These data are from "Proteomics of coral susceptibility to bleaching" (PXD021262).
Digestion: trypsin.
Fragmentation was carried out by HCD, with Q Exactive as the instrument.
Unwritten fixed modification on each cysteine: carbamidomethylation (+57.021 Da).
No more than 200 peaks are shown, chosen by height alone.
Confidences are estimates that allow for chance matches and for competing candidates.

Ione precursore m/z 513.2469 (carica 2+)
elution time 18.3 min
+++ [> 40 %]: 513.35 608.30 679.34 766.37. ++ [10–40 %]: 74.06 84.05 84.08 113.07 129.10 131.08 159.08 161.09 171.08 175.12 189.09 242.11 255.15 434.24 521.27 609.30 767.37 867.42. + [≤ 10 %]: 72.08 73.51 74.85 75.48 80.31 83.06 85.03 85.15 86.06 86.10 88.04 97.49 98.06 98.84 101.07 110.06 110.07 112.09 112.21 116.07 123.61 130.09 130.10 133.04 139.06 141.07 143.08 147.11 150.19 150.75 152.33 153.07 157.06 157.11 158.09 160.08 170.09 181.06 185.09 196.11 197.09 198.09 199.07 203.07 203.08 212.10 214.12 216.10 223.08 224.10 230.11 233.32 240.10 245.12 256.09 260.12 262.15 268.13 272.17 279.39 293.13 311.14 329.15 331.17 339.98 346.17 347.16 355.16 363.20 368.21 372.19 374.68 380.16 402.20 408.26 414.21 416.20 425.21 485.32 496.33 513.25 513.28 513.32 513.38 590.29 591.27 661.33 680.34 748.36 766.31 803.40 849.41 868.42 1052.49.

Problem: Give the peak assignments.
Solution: y1 +R (175.12), y2 +S (262.15), y3 +T (363.20), y4 +A (434.24), y5 +S (521.27), y6 +S (608.30), y7 +A (679.34), y8 +S (766.37), y9 +T (867.42), b2 +AS (159.08), b3 +T (260.12), b4 +S (347.16), y1-H2O (157.11), y1-NH3 (158.09), y2-NH3 (245.12), y3-NH3 (346.17), y6-H2O (590.29), y6-NH3 (591.27), y7-H2O (661.33), y7-H2O²⁺ (331.17), y8-H2O (748.36), y8-H2O²⁺ (374.68), y9-H2O (849.41), y9-H2O²⁺ (425.21), b2-H2O (141.07), b3-H2O (242.11), b4-H2O (329.15), a2 (131.08), precursor²⁺ (513.25), int ST-CO (161.09), int ST-H2O (171.08), int ST (189.09), imm(T) (74.06), imm(R-NH3) (112.09), b2+i (160.08), y6+i (609.30), y7+i (680.34), y8+i (767.37), y9+i (868.42)

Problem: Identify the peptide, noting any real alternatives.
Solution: ASTSASSATSR
P(correct): 99%

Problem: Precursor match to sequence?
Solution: The mass error is +0.7 ppm, as the calculated m/z is 513.2465.

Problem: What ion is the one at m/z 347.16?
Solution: At m/z 347.16: b4, corresponding to the first 4 residues (ASTS), charge 1+.